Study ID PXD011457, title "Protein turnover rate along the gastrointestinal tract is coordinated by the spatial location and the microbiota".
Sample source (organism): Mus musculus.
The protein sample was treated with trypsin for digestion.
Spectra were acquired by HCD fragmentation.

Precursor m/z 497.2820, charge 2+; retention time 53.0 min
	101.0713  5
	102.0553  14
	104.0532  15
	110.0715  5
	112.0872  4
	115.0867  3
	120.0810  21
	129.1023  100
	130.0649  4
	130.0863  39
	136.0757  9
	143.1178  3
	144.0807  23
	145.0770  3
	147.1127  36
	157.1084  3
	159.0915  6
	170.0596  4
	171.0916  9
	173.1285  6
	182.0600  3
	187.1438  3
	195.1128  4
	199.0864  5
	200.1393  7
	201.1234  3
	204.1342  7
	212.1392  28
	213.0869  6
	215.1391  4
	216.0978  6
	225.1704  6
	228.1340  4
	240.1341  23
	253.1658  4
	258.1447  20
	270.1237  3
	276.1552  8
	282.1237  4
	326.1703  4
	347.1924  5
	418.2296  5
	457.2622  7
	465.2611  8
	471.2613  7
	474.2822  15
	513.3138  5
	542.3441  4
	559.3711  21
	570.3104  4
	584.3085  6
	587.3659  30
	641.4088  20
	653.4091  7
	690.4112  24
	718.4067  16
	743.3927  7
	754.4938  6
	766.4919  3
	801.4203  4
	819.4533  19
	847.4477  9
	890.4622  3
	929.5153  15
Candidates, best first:
1. RIFGLMEK - 0.99
Molecular formula: C45H76N12O11S
Calculated monoisotopic mass: 992.5477 Da
Error: +1.7 ppm
Cleavages seen: 4 of 7
Protein match: Regulator of G-protein signaling 3 (Rgs3, Q9DC04)
Observed mass: 992.549 Da
Peak assignments:
	101.0713  5 (?)
	102.0553  14 (imm E)
	104.0532  15 (imm M)
	110.0715  5 (?)
	112.0872  4 (imm R-NH3)
	115.0867  3 (?)
	120.0810  21 (imm F)
	129.1023  100 (y1-H2O)
	130.0649  4 (?)
	130.0863  39 (y1-NH3)
	136.0757  9 (?)
	143.1178  3 (?)
	144.0807  23 (?)
	145.0770  3 (?)
	147.1127  36 (y1)
	157.1084  3 (?)
	159.0915  6 (?)
	170.0596  4 (?)
	171.0916  9 (?)
	173.1285  6 (?)
	182.0600  3 (?)
	187.1438  3 (?)
	195.1128  4 (?)
	199.0864  5 (?)
	200.1393  7 (?)
	201.1234  3 (?)
	204.1342  7 (?)
	212.1392  28 (?)
	213.0869  6 (?)
	215.1391  4 (?)
	216.0978  6 (?)
	225.1704  6 (?)
	228.1340  4 (?)
	240.1341  23 (?)
	253.1658  4 (b2-NH3)
	258.1447  20 (y2-H2O)
	270.1237  3 (?)
	276.1552  8 (y2)
	282.1237  4 (?)
	326.1703  4 (?)
	347.1924  5 (?)
	418.2296  5 (?)
	457.2622  7 (?)
	465.2611  8 (?)
	471.2613  7 (?)
	474.2822  15 (b4)
	513.3138  5 (?)
	542.3441  4 (?)
	559.3711  21 (a5)
	570.3104  4 (?)
	584.3085  6 (?)
	587.3659  30 (b5)
	641.4088  20 (?)
	653.4091  7 (?)
	690.4112  24 (a6)
	718.4067  16 (b6)
	743.3927  7 (?)
	754.4938  6 (?)
	766.4919  3 (?)
	801.4203  4 (?)
	819.4533  19 (a7)
	847.4477  9 (b7)
	890.4622  3 (?)
	929.5153  15 (?)